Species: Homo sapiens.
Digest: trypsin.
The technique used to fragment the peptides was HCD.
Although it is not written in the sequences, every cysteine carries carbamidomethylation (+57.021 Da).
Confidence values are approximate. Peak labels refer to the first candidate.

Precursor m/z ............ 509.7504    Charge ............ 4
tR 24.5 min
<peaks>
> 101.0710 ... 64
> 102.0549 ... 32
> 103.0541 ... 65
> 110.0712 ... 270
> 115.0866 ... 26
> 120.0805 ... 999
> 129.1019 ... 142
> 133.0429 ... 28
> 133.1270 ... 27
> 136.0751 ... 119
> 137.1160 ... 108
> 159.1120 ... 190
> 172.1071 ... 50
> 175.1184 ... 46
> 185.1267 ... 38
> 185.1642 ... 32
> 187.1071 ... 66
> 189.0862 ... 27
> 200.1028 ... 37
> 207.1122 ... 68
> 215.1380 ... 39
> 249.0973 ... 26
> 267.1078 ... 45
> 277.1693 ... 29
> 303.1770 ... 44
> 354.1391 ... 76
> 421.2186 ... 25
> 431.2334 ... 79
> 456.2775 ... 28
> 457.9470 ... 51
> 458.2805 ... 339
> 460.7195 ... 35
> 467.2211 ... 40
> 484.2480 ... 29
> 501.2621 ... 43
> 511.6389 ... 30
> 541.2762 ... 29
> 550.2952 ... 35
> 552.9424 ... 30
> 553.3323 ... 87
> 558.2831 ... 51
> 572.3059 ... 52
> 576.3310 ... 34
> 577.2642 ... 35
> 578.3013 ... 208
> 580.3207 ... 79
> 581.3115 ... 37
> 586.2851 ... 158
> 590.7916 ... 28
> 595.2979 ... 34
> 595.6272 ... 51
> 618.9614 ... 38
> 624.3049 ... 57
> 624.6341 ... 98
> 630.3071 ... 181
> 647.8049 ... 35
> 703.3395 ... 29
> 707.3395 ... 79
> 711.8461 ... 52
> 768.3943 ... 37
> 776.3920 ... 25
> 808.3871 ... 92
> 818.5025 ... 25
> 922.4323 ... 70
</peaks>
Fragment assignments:
175.12 → y1
303.18 → y2
431.23 → y3
578.30 → y4
707.34 → y5
808.39 → y6
922.43 → y7
647.80 → y10++
711.85 → y11++
768.39 → y12++
558.28 → y13+++
630.31 → y15+++
703.34 → y11-NH3++
207.11 → a2
249.10 → internal EH-H2O
267.11 → internal EH
354.14 → internal SEH
467.22 → internal SEHI
501.26 → internal KDEK
101.07 → immonium Q
102.05 → immonium E
110.07 → immonium H
120.08 → immonium F
Rank 1: FSEHIKDEKNTEFQQR, almost certain, 99%
Modifications: none | Molecular formula: C88H134N26O30 | Monoisotopic mass: 2034.9759 Da | Precursor error: -1.7 ppm | Bonds covered: 12 of 15 | Source protein: R3H domain-containing protein 2 (R3HDM2, Q9Y2K5) | Measured neutral mass: 2034.972 Da | Order not fixed by the main ion series: S2-E3, D7-K9